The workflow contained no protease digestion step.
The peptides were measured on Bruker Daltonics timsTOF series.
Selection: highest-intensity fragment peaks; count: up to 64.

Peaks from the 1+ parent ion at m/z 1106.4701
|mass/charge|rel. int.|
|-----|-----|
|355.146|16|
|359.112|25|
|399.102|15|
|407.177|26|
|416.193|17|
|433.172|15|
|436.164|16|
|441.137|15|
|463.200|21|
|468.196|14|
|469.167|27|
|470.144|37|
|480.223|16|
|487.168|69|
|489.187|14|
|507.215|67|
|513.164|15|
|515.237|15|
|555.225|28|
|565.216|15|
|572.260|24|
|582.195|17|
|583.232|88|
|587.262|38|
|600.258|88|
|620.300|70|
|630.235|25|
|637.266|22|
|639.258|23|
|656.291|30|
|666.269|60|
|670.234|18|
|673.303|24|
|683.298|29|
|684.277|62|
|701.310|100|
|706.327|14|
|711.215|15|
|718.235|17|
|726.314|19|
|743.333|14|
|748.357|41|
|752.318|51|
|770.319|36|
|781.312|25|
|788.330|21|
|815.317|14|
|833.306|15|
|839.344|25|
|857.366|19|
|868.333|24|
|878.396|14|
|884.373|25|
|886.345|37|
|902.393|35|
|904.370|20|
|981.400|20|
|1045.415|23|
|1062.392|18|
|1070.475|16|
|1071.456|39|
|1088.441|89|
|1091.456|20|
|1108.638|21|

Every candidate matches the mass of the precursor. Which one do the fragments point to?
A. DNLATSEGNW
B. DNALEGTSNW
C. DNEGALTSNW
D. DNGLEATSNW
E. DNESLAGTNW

Candidate C: DNEGALTSNW. Matching the b and y ions to the spectrum gives 3 for A, 5 for B, 9 for C, 5 for D and 4 for E.

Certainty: 99%
Labelled peaks:
| m/z | ion |
|---|---|
| 359.112 | b3 |
| 469.167 | b5-18 |
| 470.144 | b5-17 |
| 487.168 | b5 |
| 507.215 | y4 |
| 572.260 | a6 |
| 583.232 | b6-17 |
| 600.258 | b6 |
| 620.300 | y5 |
| 673.303 | y6-18 |
| 683.298 | b7-18 |
| 684.277 | b7-17 |
| 701.310 | b7 |
| 748.357 | y7 |
| 770.319 | b8-18 |
| 788.330 | b8 |
| 884.373 | b9-18 |
| 902.393 | b9 |
| 1088.441 | p-18 |